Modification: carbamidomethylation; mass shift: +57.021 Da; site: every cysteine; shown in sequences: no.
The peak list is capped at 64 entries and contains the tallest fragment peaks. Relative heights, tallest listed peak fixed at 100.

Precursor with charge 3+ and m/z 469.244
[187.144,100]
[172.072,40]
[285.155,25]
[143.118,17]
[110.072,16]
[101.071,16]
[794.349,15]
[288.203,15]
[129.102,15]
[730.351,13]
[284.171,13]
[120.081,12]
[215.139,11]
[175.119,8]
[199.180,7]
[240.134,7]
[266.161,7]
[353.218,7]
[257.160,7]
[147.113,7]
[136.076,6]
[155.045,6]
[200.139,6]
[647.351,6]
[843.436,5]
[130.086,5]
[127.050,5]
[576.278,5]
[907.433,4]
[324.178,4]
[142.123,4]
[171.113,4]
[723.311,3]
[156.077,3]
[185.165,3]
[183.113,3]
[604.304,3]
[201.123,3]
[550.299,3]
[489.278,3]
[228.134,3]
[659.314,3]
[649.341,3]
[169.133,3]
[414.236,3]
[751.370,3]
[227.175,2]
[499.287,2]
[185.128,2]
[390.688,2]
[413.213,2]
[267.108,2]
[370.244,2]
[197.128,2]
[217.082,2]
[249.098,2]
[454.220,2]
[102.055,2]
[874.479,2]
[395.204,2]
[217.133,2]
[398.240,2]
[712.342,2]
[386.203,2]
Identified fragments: y1 147.113, y2 284.171, y3 413.213, y4 576.278, y5 723.311, y6 794.349, y7 907.433, y7++ 454.220, b2 215.139, b4 386.203, b5 499.287, y1-H2O 129.102, y1-NH3 130.086, y2-H2O 266.161, y3-H2O 395.204, y5-CH4SO 659.314, y6-CH4SO 730.351, y7-CH4SO 843.436, b2-H2O 197.128, a2 187.144, internal LGN 285.155, internal LGNL 398.240, imm(E) 102.055, imm(H) 110.072, imm(Y) 136.076
Proposed sequence: TLGNLIAM[Oxidation]YEHK (prob. 99%)
Modifications: oxidation on M8
Calculated mass: 1404.7071 Da
Share of listed intensity explained: 54%
Backbone bonds with an ion: 9 of 11
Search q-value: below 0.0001
Precursor neutral mass: 1404.710 Da

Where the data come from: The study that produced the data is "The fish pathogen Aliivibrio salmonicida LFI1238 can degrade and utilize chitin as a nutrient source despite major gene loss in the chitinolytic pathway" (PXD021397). Organism(s): Aliivibrio salmonicida LFI1238. Recorded for this sample: strain: LFI1238; medium: minimal medium with 1% beta-chitin as sole carbon source; time: mid-exponential phase. Proteolysis was carried out with trypsin. Mass spectrometer Q Exactive, fragmentation HCD.